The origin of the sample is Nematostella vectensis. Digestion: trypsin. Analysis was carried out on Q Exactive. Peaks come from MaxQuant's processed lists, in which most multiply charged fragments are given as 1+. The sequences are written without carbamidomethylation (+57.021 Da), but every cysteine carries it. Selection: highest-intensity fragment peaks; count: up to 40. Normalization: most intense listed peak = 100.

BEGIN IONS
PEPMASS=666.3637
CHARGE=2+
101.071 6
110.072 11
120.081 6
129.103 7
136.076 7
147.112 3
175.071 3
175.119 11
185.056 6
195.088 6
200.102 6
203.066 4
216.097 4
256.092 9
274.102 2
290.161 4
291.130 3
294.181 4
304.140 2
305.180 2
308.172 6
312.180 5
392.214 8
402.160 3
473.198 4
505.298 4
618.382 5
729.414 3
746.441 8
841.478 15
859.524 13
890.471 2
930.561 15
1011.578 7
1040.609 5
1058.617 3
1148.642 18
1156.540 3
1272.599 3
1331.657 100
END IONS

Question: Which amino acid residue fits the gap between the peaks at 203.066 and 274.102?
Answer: Observed 71.036, residue mass 71.037, matched to alanine (A).

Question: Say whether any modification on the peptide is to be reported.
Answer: No, nothing to report.

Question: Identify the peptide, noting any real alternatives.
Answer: DSAQAIQLLSSAK [99%]

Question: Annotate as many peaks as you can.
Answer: y1+ at 147.112, y3+ at 305.180, y4+ at 392.214, y5+ at 505.298, y6+ at 618.382, y7+ at 746.441, y8+ at 859.524, y9+ at 930.561, y10+ at 1058.617, b2+ at 203.066, b3+ at 274.102, b4+ at 402.160, b5+ at 473.198, y1-H2O+ at 129.103, y7-NH3+ at 729.414, y10-H2O+ at 1040.609, b2-H2O+ at 185.056, b3-H2O+ at 256.092, a2+ at 175.071, Q immonium at 101.071

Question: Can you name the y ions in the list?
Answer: y1, y3, y4, y5, y6, y7, y8, y9 and y10.